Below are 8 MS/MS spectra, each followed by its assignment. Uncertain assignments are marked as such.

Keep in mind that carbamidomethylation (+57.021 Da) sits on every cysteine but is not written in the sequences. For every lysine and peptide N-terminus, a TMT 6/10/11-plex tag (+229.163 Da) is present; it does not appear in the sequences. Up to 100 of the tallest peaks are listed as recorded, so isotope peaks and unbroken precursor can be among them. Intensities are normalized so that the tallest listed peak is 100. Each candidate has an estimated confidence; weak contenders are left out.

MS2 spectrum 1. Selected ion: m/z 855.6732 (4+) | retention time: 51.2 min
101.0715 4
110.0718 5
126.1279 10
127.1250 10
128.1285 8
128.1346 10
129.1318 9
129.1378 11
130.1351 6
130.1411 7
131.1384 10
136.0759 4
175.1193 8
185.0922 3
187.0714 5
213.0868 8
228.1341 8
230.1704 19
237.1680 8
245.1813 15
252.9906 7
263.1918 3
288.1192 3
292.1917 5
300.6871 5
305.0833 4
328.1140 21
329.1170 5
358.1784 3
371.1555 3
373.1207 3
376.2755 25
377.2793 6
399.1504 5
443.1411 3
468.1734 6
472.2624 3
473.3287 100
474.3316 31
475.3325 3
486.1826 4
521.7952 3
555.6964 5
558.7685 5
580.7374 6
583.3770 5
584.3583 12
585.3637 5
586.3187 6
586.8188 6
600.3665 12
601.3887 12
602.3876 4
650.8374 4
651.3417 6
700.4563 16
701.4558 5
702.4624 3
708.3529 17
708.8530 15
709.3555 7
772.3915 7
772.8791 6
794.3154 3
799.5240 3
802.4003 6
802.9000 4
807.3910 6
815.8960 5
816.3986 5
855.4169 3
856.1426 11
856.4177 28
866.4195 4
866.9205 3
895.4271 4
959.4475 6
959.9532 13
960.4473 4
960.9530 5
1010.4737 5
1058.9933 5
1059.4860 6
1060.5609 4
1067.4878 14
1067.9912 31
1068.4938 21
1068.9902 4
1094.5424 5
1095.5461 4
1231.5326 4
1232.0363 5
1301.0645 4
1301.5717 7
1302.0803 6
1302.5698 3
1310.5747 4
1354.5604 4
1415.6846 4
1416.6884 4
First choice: RVDQQSVEEDQSTGETDPDDASVVQPK selected as M+2
Assignment confidence: 90%
Other contenders: RVDQQSVEEDQ(deam)STGETDPDDASVVQPK selected as M+1 5%
Labelled peaks, assuming the first:
- 473.3287: y2
- 474.3316: y2 isotope
- 1067.9912: b17++ isotope
- 376.2755: y1
- 1068.4938: b17++ 2nd isotope
- 328.1140: int DPD
- 230.1704: tag ion
- 708.3529: b10++
- 700.4563: y4
- 708.8530: b10++ isotope
- 1067.4878: b17++
- 959.9532: b15++ isotope
- 584.3583: y3-NH3
- 601.3887: y3
- 600.3665: b3
- 129.1378: tag reporter
- 127.1250: tag reporter
- 131.1384: tag reporter
- 128.1346: tag reporter
- 126.1279: tag reporter
- 129.1318: tag reporter
- 237.1680: y2++
- 228.1341: int VQ
- 213.0868: int DP
- 128.1285: tag reporter
- 130.1411: tag reporter
- 1301.5717: b22-NH3++
- 709.3555: b10++ 2nd isotope
- 130.1351: tag reporter
- 959.4475: b15++
- 807.3910: b12-NH3++
- 651.3417: b9++ isotope
- 586.8188: b8++ isotope
- 377.2793: y1 isotope
- 586.3187: b8++
- 1302.0803: b22-NH3++ isotope
- 816.3986: b12++ isotope
- 399.1504: int PDDA
- 701.4558: y4 isotope
- 585.3637: y3-NH3 isotope
- 815.8960: b12++
- 583.3770: y3-H2O
- 300.6871: b3++
- 329.1170: int DPD isotope
- 960.9530: b15++ 3rd isotope
- 187.0714: int GE
- 602.3876: y3 isotope
- 1416.6884: b10 isotope
- 960.4473: b15++ 2nd isotope
- 866.4195: b13++
- 486.1826: int PDDAS
- 1068.9902: b17++ 3rd isotope
- 1301.0645: b22-H2O++
- 101.0715: Imm-Q
- 650.8374: b9++
- 1415.6846: b10
- 185.0922: int DP-CO
- 443.1411: int DPDD
- 288.1192: int TGE
- 472.2624: b6++
- 866.9205: b13++ isotope
- 521.7952: b7++
- 475.3325: y2 2nd isotope
- 702.4624: y4 2nd isotope
- 799.5240: y5

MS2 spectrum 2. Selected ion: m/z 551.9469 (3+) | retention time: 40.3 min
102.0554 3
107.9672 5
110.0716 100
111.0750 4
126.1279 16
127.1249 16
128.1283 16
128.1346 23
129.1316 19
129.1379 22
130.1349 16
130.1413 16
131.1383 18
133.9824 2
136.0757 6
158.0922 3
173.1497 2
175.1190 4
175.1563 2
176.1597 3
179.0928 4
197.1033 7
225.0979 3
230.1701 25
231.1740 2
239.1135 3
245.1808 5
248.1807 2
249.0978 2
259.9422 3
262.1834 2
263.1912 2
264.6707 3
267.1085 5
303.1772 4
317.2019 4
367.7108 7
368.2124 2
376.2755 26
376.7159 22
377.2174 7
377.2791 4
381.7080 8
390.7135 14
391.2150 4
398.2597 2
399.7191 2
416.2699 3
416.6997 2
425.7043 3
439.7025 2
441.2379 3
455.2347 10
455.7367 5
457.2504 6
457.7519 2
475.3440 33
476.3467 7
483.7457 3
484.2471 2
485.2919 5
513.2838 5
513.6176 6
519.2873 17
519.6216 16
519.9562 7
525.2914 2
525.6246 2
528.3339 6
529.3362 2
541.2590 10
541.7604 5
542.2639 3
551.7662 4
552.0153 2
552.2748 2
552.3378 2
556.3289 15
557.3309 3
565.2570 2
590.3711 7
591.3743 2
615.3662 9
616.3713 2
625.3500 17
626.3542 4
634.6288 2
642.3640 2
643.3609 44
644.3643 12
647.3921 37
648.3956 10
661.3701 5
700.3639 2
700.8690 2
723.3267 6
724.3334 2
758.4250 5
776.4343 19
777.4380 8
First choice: SVS(ph)ASHEGDVK
Assignment confidence: 95%
Labelled peaks:
- 110.0716: Imm-H
- 643.3609: b5-H3PO4
- 647.3921: y4
- 475.3440: y2
- 376.2755: y1
- 230.1701: tag ion
- 128.1346: tag reporter
- 129.1379: tag reporter
- 129.1316: tag reporter
- 776.4343: y5
- 131.1383: tag reporter
- 519.2873: parent-H3PO4+++
- 128.1283: tag reporter
- 130.1413: tag reporter
- 127.1249: tag reporter
- 126.1279: tag reporter
- 130.1349: tag reporter
- 519.6216: parent-H3PO4+++ isotope
- 556.3289: b4-H3PO4
- 390.7135: b6-H3PO4++
- 644.3643: b5-H3PO4 isotope
- 648.3956: y4 isotope
- 541.2590: b9-H3PO4++
- 455.2347: b7-H3PO4++
- 777.4380: y5 isotope
- 519.9562: parent-H3PO4+++ 2nd isotope
- 590.3711: y3
- 197.1033: int SH-CO
- 476.3467: y2 isotope
- 457.2504: y6++
- 723.3267: b5-H2O
- 758.4250: y5-H2O
- 485.2919: b3-H3PO4
- 455.7367: b7-H3PO4++ isotope
- 267.1085: int HE
- 541.7604: b9-H3PO4++ isotope
- 391.2150: b6-H3PO4++ isotope
- 317.2019: b1
- 377.2791: y1 isotope
- 111.0750: Imm-H isotope
- 483.7457: b8-H3PO4++
- 225.0979: int SH
- 416.2699: b2
- 557.3309: b4-H3PO4 isotope
- 239.1135: int HE-CO
- 102.0554: Imm-E
- 542.2639: b9-H3PO4++ 2nd isotope
- 231.1740: tag ion isotope
- 439.7025: b6++
- 249.0978: int HE-H2O
- 484.2471: b8-H3PO4++ isotope
- 457.7519: y6++ isotope
- 565.2570: b3-H2O
- 591.3743: y3 isotope
- 398.2597: b2-H2O
- 724.3334: b5-H2O isotope

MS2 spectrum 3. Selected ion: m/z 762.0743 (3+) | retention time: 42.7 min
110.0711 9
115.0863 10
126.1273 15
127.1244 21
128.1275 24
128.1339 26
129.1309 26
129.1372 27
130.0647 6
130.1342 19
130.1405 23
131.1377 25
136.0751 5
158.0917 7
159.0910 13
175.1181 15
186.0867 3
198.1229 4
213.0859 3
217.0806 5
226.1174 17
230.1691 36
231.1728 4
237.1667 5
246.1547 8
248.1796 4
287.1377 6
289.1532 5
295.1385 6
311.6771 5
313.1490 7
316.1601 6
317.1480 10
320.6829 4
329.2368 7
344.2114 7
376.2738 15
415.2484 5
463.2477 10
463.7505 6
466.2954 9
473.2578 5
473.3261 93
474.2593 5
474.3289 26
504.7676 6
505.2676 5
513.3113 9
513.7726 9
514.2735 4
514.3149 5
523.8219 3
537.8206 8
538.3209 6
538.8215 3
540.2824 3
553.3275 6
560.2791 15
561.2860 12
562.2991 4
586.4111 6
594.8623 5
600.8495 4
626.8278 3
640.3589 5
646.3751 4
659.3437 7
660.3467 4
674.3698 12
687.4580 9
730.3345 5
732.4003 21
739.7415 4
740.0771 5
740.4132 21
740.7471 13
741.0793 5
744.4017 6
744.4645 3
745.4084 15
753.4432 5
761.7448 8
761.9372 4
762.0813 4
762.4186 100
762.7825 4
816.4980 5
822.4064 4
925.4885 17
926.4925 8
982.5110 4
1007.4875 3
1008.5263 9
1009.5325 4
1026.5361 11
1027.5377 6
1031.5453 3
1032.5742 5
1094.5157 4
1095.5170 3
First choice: VHSSLGDTPQSEETLPK selected as M+1
Assignment confidence: 95%
Labelled peaks:
- 473.3261: y2
- 230.1691: tag ion
- 129.1372: tag reporter
- 129.1309: tag reporter
- 474.3289: y2 isotope
- 128.1339: tag reporter
- 131.1377: tag reporter
- 128.1275: tag reporter
- 130.1405: tag reporter
- 127.1244: tag reporter
- 130.1342: tag reporter
- 925.4885: b7
- 126.1273: tag reporter
- 376.2738: y1
- 1026.5361: b8
- 463.2477: b7++
- 687.4580: y4
- 466.2954: b2
- 513.7726: b8++
- 1008.5263: b8-H2O
- 110.0711: Imm-H
- 761.7448: parent+++
- 926.4925: b7 isotope
- 313.1490: int PQS
- 329.2368: b1
- 586.4111: y3
- 504.7676: b8-H2O++
- 1027.5377: b8 isotope
- 553.3275: b3
- 463.7505: b7++ isotope
- 295.1385: int PQS-H2O
- 816.4980: y5
- 237.1667: y2++
- 1032.5742: y7
- 753.4432: b5
- 640.3589: b4
- 505.2676: b8-H2O++ isotope
- 311.6771: b4-H2O++
- 1009.5325: b8-H2O isotope
- 762.0813: parent+++ isotope
- 562.2991: b9++
- 231.1728: tag ion isotope
- 514.2735: b8++ isotope
- 320.6829: b4++

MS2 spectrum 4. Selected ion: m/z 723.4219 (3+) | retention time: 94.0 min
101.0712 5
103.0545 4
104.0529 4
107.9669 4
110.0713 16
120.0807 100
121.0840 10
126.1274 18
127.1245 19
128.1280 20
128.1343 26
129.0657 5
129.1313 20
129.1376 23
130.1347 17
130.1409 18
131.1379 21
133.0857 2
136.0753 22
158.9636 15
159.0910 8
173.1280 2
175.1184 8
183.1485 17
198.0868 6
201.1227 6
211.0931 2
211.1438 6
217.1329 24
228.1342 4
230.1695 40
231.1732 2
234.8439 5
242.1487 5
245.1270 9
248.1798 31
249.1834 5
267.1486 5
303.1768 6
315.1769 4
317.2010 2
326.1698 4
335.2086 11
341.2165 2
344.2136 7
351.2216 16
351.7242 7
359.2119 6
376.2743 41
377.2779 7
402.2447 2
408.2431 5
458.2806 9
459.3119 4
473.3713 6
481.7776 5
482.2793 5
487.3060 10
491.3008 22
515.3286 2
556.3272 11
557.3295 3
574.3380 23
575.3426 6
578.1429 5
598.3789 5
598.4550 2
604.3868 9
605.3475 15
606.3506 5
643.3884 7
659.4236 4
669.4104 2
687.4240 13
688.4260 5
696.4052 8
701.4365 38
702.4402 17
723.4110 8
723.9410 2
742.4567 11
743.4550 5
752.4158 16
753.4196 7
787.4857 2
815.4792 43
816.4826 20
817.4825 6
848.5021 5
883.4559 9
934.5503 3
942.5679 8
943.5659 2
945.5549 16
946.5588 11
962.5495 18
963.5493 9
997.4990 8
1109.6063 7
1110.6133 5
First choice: SGISLQFFLPFPIDK selected as M+1
Assignment confidence: 99%
Labelled peaks:
- 120.0807: Imm-F
- 815.4792: b6
- 376.2743: y1
- 230.1695: tag ion
- 701.4365: y4
- 128.1343: tag reporter
- 217.1329: int PF-CO
- 129.1376: tag reporter
- 574.3380: b4
- 491.3008: y2
- 131.1379: tag reporter
- 816.4826: b6 isotope
- 129.1313: tag reporter
- 128.1280: tag reporter
- 127.1245: tag reporter
- 130.1409: tag reporter
- 126.1274: tag reporter
- 962.5495: b7
- 702.4402: y4 isotope
- 130.1347: tag reporter
- 183.1485: int LP-CO
- 351.2216: y4++
- 945.5549: y6
- 687.4240: b5
- 946.5588: y6 isotope
- 556.3272: b4-H2O
- 487.3060: b3
- 121.0840: Imm-F isotope
- 245.1270: int PF
- 604.3868: y3
- 963.5493: b7 isotope
- 1109.6063: b8
- 351.7242: y4++ isotope
- 377.2779: y1 isotope
- 201.1227: int IS
- 211.1438: int LP
- 817.4825: b6 2nd isotope
- 575.3426: b4 isotope
- 242.1487: int LQ
- 101.0712: Imm-Q
- 1110.6133: b8 isotope
- 848.5021: y5
- 688.4260: b5 isotope
- 326.1698: int PID
- 459.3119: a3
- 659.4236: a5
- 557.3295: b4-H2O isotope
- 934.5503: a7
- 231.1732: tag ion isotope
- 787.4857: a6
- 317.2010: b1
- 669.4104: b5-H2O
- 173.1280: int IS-CO

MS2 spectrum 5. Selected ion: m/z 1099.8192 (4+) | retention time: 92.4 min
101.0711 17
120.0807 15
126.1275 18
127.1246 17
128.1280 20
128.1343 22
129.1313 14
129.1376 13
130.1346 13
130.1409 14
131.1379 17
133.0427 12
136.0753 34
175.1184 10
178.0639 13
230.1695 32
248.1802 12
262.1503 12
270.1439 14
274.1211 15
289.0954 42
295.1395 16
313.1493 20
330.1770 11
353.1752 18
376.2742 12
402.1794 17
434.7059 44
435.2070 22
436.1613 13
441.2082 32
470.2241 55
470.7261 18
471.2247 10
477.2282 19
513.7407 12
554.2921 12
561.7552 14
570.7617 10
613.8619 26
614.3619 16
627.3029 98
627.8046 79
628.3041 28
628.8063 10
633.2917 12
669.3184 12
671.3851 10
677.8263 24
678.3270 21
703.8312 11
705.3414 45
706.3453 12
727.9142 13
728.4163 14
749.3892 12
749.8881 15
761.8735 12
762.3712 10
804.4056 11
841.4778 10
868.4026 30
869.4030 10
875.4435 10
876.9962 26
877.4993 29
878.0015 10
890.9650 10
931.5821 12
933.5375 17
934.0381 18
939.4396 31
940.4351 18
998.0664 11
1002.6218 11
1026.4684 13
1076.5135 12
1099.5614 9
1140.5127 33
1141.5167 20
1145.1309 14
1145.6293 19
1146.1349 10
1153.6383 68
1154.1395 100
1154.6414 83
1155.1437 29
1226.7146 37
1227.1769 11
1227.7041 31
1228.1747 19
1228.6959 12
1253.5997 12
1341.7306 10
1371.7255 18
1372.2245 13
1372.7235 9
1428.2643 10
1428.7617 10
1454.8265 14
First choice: EM(ox)AQYASNITSVLCQFPSQQIANILDSHAATLNRK selected as M+2
Assignment confidence: 85%
Other contenders: EM(ox)AQYASNITSVLCQ(deam)FPSQQIANILDSHAATLNRK selected as M+1 15%
Labelled peaks, assuming the first:
- 1154.1395: y19++ isotope
- 1154.6414: y19++ 2nd isotope
- 1153.6383: y19++
- 705.3414: b4
- 1226.7146: y9
- 136.0753: Imm-Y
- 1140.5127: b8
- 230.1695: tag ion
- 441.2082: int PSQQ
- 939.4396: b6
- 868.4026: b5
- 877.4993: y14++ isotope
- 1155.1437: y19++ 3rd isotope
- 876.9962: y14++
- 613.8619: y9++
- 128.1343: tag reporter
- 1141.5167: b8 isotope
- 128.1280: tag reporter
- 313.1493: int PSQ
- 1145.6293: y19-NH3++ isotope
- 940.4351: b6 isotope
- 126.1275: tag reporter
- 934.0381: y15++ isotope
- 127.1246: tag reporter
- 933.5375: y15++
- 131.1379: tag reporter
- 402.1794: int LCQ
- 101.0711: Imm-Q
- 614.3619: y9++ isotope
- 295.1395: int PSQ-H2O
- 120.0807: Imm-F
- 130.1409: tag reporter
- 129.1313: tag reporter
- 1145.1309: y19-NH3++
- 1454.8265: y11
- 728.4163: y11++ isotope
- 436.1613: int CQF
- 1026.4684: b7
- 130.1346: tag reporter
- 129.1376: tag reporter
- 727.9142: y11++
- 554.2921: int PSQQI
- 706.3453: b4 isotope
- 1076.5135: b8-CH4SO
- 376.2742: y1
- 133.0427: Imm-C(cam)
- 931.5821: y6
- 1253.5997: b9
- 804.4056: b5-CH4SO
- 1227.1769: y20++
- 1002.6218: y7
- 878.0015: y14++ 2nd isotope
- 841.4778: y13++
- 1341.7306: y10
- 875.4435: b6-CH4SO
- 869.4030: b5 isotope
- 1146.1349: y19-NH3++ 2nd isotope

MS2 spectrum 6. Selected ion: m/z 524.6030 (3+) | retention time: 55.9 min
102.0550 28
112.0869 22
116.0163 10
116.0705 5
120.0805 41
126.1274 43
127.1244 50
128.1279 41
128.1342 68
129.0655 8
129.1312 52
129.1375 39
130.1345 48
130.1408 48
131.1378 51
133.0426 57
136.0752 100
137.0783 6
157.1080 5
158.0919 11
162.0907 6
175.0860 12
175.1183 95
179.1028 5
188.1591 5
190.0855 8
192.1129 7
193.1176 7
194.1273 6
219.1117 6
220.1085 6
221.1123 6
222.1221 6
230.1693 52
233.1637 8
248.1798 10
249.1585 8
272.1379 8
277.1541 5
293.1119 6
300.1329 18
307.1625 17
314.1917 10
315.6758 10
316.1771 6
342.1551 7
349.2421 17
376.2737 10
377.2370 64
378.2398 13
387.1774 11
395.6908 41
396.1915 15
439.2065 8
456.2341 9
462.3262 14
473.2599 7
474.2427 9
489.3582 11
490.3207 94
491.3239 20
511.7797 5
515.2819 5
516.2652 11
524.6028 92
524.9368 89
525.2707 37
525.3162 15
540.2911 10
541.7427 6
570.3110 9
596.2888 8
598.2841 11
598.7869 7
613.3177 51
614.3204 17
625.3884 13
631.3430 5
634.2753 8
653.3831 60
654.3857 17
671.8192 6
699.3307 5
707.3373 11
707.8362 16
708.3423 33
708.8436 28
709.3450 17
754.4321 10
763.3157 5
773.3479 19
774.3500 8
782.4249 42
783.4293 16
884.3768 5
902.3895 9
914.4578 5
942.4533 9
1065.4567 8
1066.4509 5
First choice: FLYECPW(ox)RR
Assignment confidence: 75%
Other contenders: something unlisted 25%
Labelled peaks:
- 136.0752: Imm-Y
- 175.1183: y1
- 490.3207: b2
- 524.6028: parent+++
- 524.9368: parent+++ isotope
- 128.1342: tag reporter
- 377.2370: b1
- 653.3831: b3
- 133.0426: Imm-C(cam)
- 230.1693: tag ion
- 129.1312: tag reporter
- 131.1378: tag reporter
- 613.3177: y4-NH3
- 127.1244: tag reporter
- 130.1408: tag reporter
- 130.1345: tag reporter
- 126.1274: tag reporter
- 782.4249: b4
- 128.1279: tag reporter
- 120.0805: Imm-F
- 395.6908: y5++
- 129.1375: tag reporter
- 525.2707: parent+++ 2nd isotope
- 102.0550: Imm-E
- 112.0869: Imm-R-NH3
- 491.3239: b2 isotope
- 773.3479: y5-NH3
- 300.1329: int PW(ox)
- 349.2421: a1
- 654.3857: b3 isotope
- 614.3204: y4-NH3 isotope
- 307.1625: y4-NH3++
- 783.4293: b4 isotope
- 396.1915: y5++ isotope
- 462.3262: a2
- 378.2398: b1 isotope
- 625.3884: a3
- 598.2841: y8++
- 158.0919: y1-NH3
- 387.1774: y5-NH3++
- 516.2652: y3-NH3
- 315.6758: y4++
- 314.1917: y2-NH3
- 754.4321: a4
- 942.4533: b5
- 902.3895: y6-NH3
- 456.2341: int PW(ox)R
- 249.1585: int LY-CO
- 272.1379: int PW(ox)-CO
- 1065.4567: y7-NH3
- 774.3500: y5-NH3 isotope
- 598.7869: y8++ isotope
- 137.0783: Imm-Y isotope
- 541.7427: y7++
- 316.1771: y4++ isotope
- 293.1119: int YE
- 914.4578: a5
- 157.1080: y1-H2O
- 515.2819: y3-H2O
- 1066.4509: y7-NH3 isotope
- 277.1541: int LY

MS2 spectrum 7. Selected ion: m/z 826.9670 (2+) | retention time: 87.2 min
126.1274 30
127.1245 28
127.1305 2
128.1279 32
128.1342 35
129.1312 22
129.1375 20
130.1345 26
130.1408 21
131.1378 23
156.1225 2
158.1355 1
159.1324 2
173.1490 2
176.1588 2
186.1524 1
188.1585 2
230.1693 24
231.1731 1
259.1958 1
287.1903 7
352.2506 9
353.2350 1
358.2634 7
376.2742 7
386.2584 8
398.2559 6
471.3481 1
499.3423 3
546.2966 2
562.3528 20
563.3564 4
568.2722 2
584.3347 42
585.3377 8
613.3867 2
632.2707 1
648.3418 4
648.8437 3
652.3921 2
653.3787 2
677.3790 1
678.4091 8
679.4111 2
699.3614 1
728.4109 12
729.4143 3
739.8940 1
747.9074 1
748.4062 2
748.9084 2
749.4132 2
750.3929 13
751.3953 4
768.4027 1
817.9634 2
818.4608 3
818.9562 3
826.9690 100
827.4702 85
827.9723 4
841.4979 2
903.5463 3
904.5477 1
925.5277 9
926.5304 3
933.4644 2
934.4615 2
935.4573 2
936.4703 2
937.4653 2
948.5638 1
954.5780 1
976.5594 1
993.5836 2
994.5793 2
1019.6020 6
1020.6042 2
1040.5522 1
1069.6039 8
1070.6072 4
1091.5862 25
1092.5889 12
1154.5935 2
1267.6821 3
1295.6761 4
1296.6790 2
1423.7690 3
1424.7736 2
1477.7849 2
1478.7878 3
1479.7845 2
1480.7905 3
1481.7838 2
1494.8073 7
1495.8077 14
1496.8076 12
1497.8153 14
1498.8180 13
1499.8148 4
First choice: GVINDILDWK, carrying a sodium ion in place of a proton (+21.982 Da) at an undetermined site
Assignment confidence: 90%
Labelled peaks:
- 826.9690: parent++
- 827.4702: parent++ isotope
- 128.1342: tag reporter
- 128.1279: tag reporter
- 126.1274: tag reporter
- 127.1245: tag reporter
- 130.1345: tag reporter
- 1091.5862: b8
- 230.1693: tag ion
- 131.1378: tag reporter
- 129.1312: tag reporter
- 130.1408: tag reporter
- 129.1375: tag reporter
- 562.3528: y2
- 728.4109: b5
- 1092.5889: b8 isotope
- 925.5277: y5
- 386.2584: b2
- 287.1903: b1
- 376.2742: y1
- 358.2634: a2
- 563.3564: y2 isotope
- 827.9723: parent++ 2nd isotope
- 818.4608: parent-NH3++
- 499.3423: b3
- 926.5304: y5 isotope
- 729.4143: b5 isotope
- 1267.6821: y8
- 818.9562: parent-NH3++ isotope
- 613.3867: b4
- 841.4979: b6
- 817.9634: parent-H2O++
- 1154.5935: y7
- 127.1305: tag reporter
- 231.1731: tag ion isotope
- 699.3614: y3
- 954.5780: b7
- 259.1958: a1
- 471.3481: a3
- 1040.5522: y6

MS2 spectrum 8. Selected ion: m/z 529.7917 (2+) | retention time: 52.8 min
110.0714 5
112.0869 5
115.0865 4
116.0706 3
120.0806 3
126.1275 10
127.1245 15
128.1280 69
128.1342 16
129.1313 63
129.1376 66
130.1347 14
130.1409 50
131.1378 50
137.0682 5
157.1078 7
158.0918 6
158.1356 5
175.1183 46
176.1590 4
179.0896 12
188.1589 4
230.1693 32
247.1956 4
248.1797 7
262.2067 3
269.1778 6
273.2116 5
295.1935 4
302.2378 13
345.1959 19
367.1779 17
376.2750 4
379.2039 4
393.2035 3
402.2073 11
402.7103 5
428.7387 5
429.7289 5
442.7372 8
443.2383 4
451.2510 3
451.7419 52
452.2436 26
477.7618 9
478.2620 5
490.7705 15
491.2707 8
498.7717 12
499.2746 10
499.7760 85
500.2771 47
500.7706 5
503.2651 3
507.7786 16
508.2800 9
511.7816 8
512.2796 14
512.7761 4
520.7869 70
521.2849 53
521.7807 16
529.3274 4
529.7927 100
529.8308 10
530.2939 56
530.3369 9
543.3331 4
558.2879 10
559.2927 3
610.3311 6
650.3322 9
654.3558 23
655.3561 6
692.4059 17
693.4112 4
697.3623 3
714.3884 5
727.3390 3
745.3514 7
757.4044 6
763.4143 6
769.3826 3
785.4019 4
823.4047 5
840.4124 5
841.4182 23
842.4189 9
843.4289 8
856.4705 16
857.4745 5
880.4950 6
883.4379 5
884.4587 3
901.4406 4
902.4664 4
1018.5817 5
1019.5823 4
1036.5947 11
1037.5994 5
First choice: unassigned

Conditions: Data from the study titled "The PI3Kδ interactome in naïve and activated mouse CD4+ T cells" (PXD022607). The sample was sourced from Mus musculus. Recorded for this sample: material: CD4+ T cell blasts; extract: streptavidin affinity purification; mixed: p110δ-AviTag vs control pull-down, unstimulated vs TCR-stimulated. Proteins were subjected to digestion with trypsin. Instrument = Q Exactive Plus; fragmentation = HCD.